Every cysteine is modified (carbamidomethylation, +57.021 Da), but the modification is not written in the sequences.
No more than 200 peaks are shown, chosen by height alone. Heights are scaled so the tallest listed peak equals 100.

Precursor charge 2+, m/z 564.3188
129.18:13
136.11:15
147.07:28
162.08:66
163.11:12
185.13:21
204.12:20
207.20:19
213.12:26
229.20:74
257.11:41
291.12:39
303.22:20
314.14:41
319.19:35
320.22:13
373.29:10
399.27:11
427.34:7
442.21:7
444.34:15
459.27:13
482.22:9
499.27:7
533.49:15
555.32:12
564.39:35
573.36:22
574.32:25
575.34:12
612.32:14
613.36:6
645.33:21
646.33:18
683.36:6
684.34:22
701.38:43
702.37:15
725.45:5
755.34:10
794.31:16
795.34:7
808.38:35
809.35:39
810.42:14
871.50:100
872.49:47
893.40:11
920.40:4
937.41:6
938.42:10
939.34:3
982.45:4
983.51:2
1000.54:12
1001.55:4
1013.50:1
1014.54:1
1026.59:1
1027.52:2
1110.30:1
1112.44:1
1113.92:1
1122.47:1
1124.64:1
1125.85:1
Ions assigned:
- y1+ +K, 147.07
- y3+ +LL, 373.29
- y4+ +A, 444.34
- y5+ +E, 573.36
- y6+ +Q, 701.38
- y8+ +GI, 871.50
- y9+ +E, 1000.54
- b2+ +[Delta:H(2)C(2)]-TE, 257.11
- b3+ +G, 314.14
- b6+ +IQE, 684.34
- b7+ +A, 755.34
- y1-H2O+, 129.18
- y6-H2O+, 683.36
- y9-H2O+, 982.45
- a2+, 229.20
- a4+, 399.27
- y6+ iso1, 702.37
- y8+ iso1, 872.49
- y9+ iso1, 1001.55
Assignment: [Delta:H(2)C(2)]-TEGIQEALLK
Reliability: 90%
Next best: nothing close
Error: -0.3 ppm | Explained intensity: 44% | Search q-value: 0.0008 | From protein: Vitellogenin 2 (vtg2, Q1MTC4) | Position in protein: 684-693 | Residues the ladder does not order: none

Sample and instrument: Sample organism: Danio rerio. The sample: material: extracellular vesicles. The enzyme used for digestion was trypsin. Fragmentation: HCD; instrument: LTQ Orbitrap. Fragment m/z values are accurate only to about 0.5.